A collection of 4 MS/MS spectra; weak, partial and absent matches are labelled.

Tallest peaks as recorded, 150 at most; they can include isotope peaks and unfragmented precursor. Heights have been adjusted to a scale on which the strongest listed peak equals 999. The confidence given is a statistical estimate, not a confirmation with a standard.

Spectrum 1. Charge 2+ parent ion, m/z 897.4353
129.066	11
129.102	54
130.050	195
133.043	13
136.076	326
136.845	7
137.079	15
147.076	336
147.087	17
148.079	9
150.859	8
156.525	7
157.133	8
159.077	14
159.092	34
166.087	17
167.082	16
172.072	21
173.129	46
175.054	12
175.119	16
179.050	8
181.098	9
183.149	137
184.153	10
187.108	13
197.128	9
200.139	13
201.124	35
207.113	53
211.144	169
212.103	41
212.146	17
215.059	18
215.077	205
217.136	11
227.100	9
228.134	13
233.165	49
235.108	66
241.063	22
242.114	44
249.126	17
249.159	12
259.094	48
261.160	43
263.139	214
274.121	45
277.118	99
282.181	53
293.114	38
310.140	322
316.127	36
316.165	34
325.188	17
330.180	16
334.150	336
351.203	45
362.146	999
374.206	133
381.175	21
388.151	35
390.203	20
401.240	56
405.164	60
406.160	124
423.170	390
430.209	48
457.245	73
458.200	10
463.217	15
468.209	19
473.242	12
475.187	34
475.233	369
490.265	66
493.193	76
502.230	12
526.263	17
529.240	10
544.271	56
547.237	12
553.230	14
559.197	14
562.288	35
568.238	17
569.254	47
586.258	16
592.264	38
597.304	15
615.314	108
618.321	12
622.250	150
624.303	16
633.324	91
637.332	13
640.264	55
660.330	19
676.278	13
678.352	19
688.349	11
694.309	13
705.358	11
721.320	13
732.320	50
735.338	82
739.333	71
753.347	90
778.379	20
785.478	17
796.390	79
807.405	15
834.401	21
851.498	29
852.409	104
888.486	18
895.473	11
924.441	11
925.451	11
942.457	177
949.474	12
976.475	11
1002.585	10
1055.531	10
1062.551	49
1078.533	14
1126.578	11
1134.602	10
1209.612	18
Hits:
#1 VSFEEFLPIYTSAYQ, secure, 99%
Peak identities: y1 (147.076), imm. Y (136.076), y2 (310.140), y1-NH3 (130.050), y8 (942.457), internal PIY (374.206), internal FEE (406.160), b7 (852.409), internal PIYTSA (633.324), internal SFEE (493.193), b6 (739.333), y6 (732.320), b9 (1062.551), y5 (569.254), y2-NH3 (293.114), b5 (592.264), internal PIYTS (562.288), internal FEE-H2O (388.151), b3-H2O (316.165), y3 (381.175), b7-H2O (834.401), internal EFL (390.203), y4 (468.209), b4 (463.217), imm. Y 13C (137.079), internal FEEF (553.230), b6-H2O (721.320), b2 (187.108), b8 (949.474), y8-H2O 13C (925.451), y1-H2O (129.066), y8-H2O (924.441), y9 (1055.531), y1 13C (148.079)

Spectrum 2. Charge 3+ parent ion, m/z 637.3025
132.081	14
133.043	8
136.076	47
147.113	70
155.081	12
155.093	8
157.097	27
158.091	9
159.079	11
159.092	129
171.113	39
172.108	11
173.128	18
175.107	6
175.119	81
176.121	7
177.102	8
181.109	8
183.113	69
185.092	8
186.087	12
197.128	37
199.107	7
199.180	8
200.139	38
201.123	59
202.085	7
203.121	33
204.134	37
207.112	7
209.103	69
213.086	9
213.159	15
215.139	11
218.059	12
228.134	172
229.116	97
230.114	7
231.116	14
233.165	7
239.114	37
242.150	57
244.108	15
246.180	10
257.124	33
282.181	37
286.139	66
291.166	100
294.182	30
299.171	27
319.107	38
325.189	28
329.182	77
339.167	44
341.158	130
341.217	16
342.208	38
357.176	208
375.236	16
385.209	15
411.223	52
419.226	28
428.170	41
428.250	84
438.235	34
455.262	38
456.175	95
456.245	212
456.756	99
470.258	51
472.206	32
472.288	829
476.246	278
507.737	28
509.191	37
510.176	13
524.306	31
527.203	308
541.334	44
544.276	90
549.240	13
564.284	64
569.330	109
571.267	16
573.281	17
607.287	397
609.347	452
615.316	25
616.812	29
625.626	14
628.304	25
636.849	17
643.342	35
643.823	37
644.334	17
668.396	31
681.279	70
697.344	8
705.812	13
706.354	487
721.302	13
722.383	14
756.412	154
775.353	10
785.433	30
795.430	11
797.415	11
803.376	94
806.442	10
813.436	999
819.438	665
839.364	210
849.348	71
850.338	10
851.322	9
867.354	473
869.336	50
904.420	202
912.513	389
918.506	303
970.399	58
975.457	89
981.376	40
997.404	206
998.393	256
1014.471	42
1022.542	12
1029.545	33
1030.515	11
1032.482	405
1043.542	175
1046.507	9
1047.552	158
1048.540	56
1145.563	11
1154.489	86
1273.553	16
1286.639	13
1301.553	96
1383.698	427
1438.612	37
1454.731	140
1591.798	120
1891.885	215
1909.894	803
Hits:
#1 C(cam)GTHAPGWMVGFHPSLR, favoured, 75%
Peak identities: y7 (813.436), y4 (472.288), p (1909.894), b8 (867.354), y5 (609.347), y12 (1383.698), y8 (912.513), b5 (527.203), b9 (998.393), a8 (839.364), y9 (1043.542), y4-NH3^2 (228.134), y6 (756.412), y13 (1454.731), imm. W (159.092), y14 (1591.798), y8^2 (456.756), b12 (1301.553), b11 (1154.489), y1 (175.119), b8-H2O (849.348), b7 (681.279), internal HA (209.103), internal SL-H2O (183.113), internal SL (201.123), a9 (970.399), b3 (319.107), y4-NH3 (455.262), b13 (1438.612), b5-H2O (509.191), internal TH (239.114), y11^2 (643.823), internal MV-CO (203.121), internal VG (157.097), y10^2 (615.316), internal SL-CO (173.128), y3 (375.236), internal PGWMV (571.267), a12 (1273.553), internal GW (244.108), internal MV (231.116), y11 (1286.639), b10^2 (549.240), internal PG (155.081), b2 (218.059), y7-H2O (795.430), y1-NH3 (158.091), internal PS (185.092), a1 (133.043), internal HA-CO (181.109), y1 13C (176.121)

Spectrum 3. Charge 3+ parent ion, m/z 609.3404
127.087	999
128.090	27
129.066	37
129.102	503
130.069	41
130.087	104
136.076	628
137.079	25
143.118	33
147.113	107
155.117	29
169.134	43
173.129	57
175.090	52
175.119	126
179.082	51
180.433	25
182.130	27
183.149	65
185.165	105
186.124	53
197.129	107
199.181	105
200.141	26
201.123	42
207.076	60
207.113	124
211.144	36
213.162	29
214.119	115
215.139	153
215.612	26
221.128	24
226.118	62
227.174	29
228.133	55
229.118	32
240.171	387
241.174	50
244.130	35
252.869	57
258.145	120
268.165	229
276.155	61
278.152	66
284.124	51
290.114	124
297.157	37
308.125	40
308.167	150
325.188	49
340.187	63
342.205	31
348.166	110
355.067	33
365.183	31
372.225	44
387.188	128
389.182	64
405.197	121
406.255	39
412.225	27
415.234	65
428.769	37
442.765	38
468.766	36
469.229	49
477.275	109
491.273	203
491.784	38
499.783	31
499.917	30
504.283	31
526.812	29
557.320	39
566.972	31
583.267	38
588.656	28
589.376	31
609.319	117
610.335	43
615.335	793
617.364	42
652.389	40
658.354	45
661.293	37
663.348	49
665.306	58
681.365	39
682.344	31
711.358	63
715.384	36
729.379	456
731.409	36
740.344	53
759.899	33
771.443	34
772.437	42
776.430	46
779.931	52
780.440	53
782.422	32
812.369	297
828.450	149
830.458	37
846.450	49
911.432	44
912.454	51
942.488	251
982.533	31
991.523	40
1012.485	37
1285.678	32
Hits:
#1 (cam)-PLFKDLLNVNPIEEK, favoured, 70%
Peak identities: a1 (127.087), y5 (615.335), y1-H2O (129.102), y6 (729.379), a2 (240.171), y8 (942.488), b2 (268.165), b8-NH3^2 (491.273), y5^2 (308.167), y7 (828.450), y3-H2O (387.188), y3 (405.197), y2-H2O (258.145), internal NV (214.119), y1 (147.113), internal LL-CO (199.181), y1-NH3 (130.087), b3 (415.234), internal PI-CO (183.149), internal PIE (340.187), y6-H2O (711.358), y2 (276.155), internal LN (228.133), internal NV-CO (186.124), y13^2 (779.931), a2 13C (241.174), internal NPI (325.188), internal PIEE (469.229), b5 (658.354), internal DL-CO (201.123), y2-NH3^2 (130.069), b7^2 (442.765), internal PI (211.144), internal KD (244.130), b6 (771.443), internal DL (229.118), internal DLL (342.205), internal LFKD (504.283), b8^2 (499.783), internal LL (227.174), a1 13C (128.090), internal LN-CO (200.141)

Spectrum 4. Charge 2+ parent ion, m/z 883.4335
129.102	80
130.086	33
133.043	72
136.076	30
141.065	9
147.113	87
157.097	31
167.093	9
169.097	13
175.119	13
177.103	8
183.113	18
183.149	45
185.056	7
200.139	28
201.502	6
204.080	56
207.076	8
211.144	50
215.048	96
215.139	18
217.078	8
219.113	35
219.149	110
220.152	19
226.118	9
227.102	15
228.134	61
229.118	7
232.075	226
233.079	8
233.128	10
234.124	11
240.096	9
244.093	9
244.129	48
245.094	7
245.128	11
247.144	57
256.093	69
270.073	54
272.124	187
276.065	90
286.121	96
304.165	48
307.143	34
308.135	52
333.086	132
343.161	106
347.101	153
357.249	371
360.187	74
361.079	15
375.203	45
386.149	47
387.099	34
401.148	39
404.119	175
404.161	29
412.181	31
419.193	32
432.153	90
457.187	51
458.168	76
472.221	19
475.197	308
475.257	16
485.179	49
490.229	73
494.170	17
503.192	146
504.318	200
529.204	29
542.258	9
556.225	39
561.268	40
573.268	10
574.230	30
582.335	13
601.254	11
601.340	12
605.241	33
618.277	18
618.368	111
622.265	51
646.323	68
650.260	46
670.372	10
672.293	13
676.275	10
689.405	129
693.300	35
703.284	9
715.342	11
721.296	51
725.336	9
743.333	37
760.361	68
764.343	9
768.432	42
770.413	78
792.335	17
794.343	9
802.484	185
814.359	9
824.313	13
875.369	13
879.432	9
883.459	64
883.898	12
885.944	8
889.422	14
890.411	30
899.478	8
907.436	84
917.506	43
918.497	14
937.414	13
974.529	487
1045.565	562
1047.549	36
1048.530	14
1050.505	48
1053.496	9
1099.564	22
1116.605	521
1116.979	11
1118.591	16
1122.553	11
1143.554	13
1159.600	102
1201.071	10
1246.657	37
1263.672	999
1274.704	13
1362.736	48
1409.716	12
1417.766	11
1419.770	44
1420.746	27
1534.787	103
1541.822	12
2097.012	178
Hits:
#1 AC(cam)DGVFAAGDIANFPLK, secure, 99%
Peak identities: y12 (1263.672), y10 (1045.565), y11 (1116.605), y9 (974.529), y3 (357.249), a5 (475.197), b2 (232.075), y4 (504.318), internal DGV (272.124), y7 (802.484), b4 (404.119), b3 (347.101), b5 (503.192), internal C(cam)DG (333.086), y6 (689.405), internal VF-CO (219.149), y15 (1534.787), internal C(cam)D (276.065), internal C(cam)DGV (432.153), y1 (147.113), y1-H2O (129.102), imm. C(cam) (133.043), internal VF (247.144), a2 (204.080), a6 (622.265), b7 (721.296), internal PL (211.144), b5-H2O (485.179), y13 (1362.736), internal GVF (304.165), b6 (650.260), internal GVFA (375.203), internal PL-CO (183.149), y14 (1419.770), y8 (917.506), y12-NH3 (1246.657), internal FA (219.113), a7 (693.300), y1-NH3 (130.086), internal DGVF (419.193), internal GV (157.097), internal VF-CO 13C (220.152), b8 (792.335), y5-NH3 (601.340), internal FP (245.128), b7-H2O (703.284), internal AGD (244.093), a8 (764.343), b2 13C (233.079), internal DI (229.118)

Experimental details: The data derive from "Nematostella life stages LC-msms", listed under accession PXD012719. The sample originates from Nematostella vectensis. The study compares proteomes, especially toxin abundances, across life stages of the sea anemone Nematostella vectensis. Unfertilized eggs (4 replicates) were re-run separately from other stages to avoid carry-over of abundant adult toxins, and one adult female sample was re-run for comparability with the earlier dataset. Digestion protease: trypsin. Measurements were performed with Q Exactive as the instrument. Processing: isotope clusters collapsed and converted to charge 1; other peaks left as measured.